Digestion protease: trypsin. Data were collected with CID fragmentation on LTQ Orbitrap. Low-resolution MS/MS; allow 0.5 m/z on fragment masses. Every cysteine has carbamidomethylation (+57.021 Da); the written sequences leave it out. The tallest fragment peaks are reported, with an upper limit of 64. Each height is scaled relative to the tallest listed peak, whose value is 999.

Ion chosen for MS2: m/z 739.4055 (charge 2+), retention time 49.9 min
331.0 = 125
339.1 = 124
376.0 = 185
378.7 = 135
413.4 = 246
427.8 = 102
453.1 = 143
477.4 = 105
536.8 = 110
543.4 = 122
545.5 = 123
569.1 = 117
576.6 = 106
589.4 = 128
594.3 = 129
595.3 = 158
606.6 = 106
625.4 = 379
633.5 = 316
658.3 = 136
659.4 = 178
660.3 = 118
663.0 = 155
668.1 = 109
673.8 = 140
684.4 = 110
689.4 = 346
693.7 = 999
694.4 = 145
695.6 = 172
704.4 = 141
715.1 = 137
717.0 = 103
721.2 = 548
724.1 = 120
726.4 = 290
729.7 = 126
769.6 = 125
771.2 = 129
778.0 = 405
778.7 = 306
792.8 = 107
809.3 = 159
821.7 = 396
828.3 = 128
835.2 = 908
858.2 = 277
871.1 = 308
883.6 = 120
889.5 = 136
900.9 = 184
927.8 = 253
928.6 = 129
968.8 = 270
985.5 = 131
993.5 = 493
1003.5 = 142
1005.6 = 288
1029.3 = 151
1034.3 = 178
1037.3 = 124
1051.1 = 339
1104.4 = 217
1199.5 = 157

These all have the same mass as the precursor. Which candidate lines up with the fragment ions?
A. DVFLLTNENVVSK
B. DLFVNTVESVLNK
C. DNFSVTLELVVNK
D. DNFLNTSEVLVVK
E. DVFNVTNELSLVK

B; DLFVNTVESVLNK.

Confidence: 90%
Assignments: b3 (376.0); b5 (589.4); y11²⁺ (625.4); y6 (689.4); y8 (889.5); y9-H2O (985.5); y9 (1003.5); b9 (1005.6); b10 (1104.4)